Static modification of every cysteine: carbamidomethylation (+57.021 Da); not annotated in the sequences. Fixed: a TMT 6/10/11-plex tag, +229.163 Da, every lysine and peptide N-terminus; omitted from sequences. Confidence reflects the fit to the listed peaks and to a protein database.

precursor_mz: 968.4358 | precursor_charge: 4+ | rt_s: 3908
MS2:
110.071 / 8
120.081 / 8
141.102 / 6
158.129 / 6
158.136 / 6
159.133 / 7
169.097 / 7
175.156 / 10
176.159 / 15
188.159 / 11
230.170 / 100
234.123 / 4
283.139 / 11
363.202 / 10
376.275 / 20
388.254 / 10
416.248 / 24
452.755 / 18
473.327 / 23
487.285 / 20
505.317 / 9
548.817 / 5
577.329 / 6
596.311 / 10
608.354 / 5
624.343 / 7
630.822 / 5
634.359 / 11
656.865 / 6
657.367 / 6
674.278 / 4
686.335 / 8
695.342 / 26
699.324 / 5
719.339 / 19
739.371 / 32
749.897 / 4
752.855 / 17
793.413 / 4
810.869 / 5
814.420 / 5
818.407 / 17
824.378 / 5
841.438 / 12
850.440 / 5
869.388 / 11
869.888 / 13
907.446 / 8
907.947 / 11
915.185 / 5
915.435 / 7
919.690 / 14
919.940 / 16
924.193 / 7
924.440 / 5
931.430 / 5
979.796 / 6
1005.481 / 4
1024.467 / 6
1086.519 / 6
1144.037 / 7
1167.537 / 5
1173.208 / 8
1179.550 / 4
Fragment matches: 376.275 is y1; 505.317 is y2; 634.359 is y3; 452.755 is y5²⁺; 596.311 is y8²⁺; 416.248 is b1; 487.285 is b2; 624.343 is b3; 739.371 is b4; 548.817 is b5²⁺; 630.822 is y9-H3PO4²⁺; 695.342 is y10-H3PO4²⁺; 752.855 is y11-H3PO4²⁺; 931.430 is y14-H3PO4²⁺; 1024.467 is y16-H3PO4²⁺; 656.865 is b7-H3PO4²⁺; 749.897 is b9-H3PO4²⁺; 814.420 is b10-H3PO4²⁺; 907.446 is b12-H3PO4²⁺; 388.254 is a1; 110.071 is imm. H; 120.081 is imm. F; 230.170 is whole tag; 657.367 is b7-H3PO4²⁺ iso1; 907.947 is b12-H3PO4²⁺ iso1
Best match: WAHDKFS(+79.97)GEEGEIEDDES(+79.97)GTENREEK (0.80); alternatively WAHDKFS(+79.97)GEEGEIEDDESGT(+79.97)ENREEK (0.10)
The peaks do not settle the modification site.
From protein: Thyroid hormone receptor-associated protein 3 (THRAP3, Q9Y2W1)
Protein's organism: Homo sapiens

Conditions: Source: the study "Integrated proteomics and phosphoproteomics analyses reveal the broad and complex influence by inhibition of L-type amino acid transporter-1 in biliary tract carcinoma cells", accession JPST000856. This one is from Homo sapiens. Sample details: strain: KKU-100; material: biliary tract cancer cells; extract: IMAC phosphopeptide enrichment. Proteins were subjected to digestion with trypsin. Acquisition instrument: Q Exactive.